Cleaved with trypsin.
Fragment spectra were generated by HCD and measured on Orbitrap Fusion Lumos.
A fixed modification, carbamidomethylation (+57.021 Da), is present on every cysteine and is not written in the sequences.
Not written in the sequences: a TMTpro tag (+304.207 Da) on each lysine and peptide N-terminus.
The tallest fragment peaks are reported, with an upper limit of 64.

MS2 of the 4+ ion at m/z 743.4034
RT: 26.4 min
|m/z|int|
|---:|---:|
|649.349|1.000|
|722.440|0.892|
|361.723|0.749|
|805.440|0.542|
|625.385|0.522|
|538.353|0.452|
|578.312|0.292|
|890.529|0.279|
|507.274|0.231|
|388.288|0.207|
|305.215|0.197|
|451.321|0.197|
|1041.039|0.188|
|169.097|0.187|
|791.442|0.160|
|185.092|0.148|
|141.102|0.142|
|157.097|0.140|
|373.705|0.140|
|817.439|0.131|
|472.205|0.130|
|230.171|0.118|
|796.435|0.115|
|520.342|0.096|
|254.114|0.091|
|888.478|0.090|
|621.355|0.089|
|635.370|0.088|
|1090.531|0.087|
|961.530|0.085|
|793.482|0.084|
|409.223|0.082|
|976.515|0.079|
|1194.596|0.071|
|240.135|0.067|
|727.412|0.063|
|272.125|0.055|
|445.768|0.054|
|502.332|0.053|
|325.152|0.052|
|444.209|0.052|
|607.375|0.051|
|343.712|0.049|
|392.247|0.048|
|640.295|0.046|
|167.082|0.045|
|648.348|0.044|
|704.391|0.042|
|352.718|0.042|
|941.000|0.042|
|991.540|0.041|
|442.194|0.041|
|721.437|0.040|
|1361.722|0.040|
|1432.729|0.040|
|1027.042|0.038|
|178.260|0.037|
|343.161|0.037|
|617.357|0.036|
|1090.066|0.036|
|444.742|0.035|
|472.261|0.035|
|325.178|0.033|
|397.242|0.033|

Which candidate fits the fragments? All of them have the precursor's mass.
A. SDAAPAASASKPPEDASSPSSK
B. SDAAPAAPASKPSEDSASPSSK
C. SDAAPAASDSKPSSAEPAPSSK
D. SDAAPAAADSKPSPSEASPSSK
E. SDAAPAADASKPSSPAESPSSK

Candidate C: SDAAPAASDSKPSSAEPAPSSK.

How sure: secure
Annotated peaks:
mz,ion
451.321,y1
538.353,y2
625.385,y3
722.440,y4
361.723,y4²⁺
793.482,y5
397.242,y5²⁺
890.529,y6
445.768,y6²⁺
1361.722,y11
392.247,b1
507.274,b2
578.312,b3
649.349,b4
817.439,b6
888.478,b7
1090.531,b9
805.440,b11²⁺
941.000,b14²⁺
976.515,b15²⁺
1041.039,b16²⁺
520.342,y2-H2O
607.375,y3-H2O
352.718,y4-H2O²⁺
796.435,b11-H2O²⁺
621.355,a4
141.102,int. AP-CO
157.097,int. PS-CO
167.082,int. PS-H2O
169.097,int. AP
185.092,int. PS
240.135,int. AAP
254.114,int. PSS-H2O
272.125,int. PSS
343.161,int. PSSA
442.194,int. PAASD
472.205,int. PSSAE
617.357,int. DSK-H2O
635.370,int. DSK
305.215,cleaved tag